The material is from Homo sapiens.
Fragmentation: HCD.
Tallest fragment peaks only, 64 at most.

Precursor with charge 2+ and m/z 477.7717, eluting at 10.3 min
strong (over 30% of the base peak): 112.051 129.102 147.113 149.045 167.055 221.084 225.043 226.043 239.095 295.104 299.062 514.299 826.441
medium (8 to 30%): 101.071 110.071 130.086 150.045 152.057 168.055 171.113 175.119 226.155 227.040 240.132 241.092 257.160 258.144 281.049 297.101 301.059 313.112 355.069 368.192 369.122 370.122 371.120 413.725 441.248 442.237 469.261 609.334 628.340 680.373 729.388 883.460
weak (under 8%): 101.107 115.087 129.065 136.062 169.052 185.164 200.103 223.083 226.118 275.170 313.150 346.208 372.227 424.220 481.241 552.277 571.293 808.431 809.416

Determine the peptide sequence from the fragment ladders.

The precursor at m/z 477.7717 with charge 2+ has a neutral mass of 953.529 Da.

For the y series, read from the C-terminus and start from water plus a proton (19.018):
y1 147.113: +128.095 = K
y2 275.170: +128.057 = Q
y3 346.208: +71.038 = A
y5 514.299: +168.091 = a gap consistent with A + P
y6 628.340: +114.041 = N
y7 729.388: +101.048 = T
y8 826.441: +97.053 = P
Final y -> MH+: 128.10 = K

The b series is read from the N-terminus and starts from a proton (1.007):
b2 226.155: +225.148 = a gap consistent with K + P
b4 441.248: +215.093 = a gap consistent with N + T, or Q + S
b6 609.334: +168.086 = a gap consistent with A + P
b7 680.373: +71.039 = A
b8 808.431: +128.058 = Q
Between the last b ion and the whole peptide (MH+ - H2O): 128.09 = K

Result: KPTN[168.086]AQK, incomplete where a mass is shown.

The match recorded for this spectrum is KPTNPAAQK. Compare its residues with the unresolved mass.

Gap 168.086 -> PA (168.090)
Peptide mass: 953.529 Da (calculated).

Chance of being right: 0.99
Annotation: imm(Q) at 101.071, a1+ at 101.107, y1-H2O+ at 129.102, y1-NH3+ at 130.086, y1+ at 147.113, b2+ at 226.155, int PAA at 240.132, y2-H2O+ at 257.160, y2-NH3+ at 258.144, y2+ at 275.170, int PTN at 313.150, y3+ at 346.208, int PAAQ at 368.192, y8++ at 413.725, b4-NH3+ at 424.220, b4+ at 441.248, p-NH3++ at 469.261, int PTNPA at 481.241, y5+ at 514.299, int PTNPAA at 552.277, b6+ at 609.334, y6+ at 628.340, b7+ at 680.373, y7+ at 729.388, b8+ at 808.431, y8-NH3+ at 809.416, y8+ at 826.441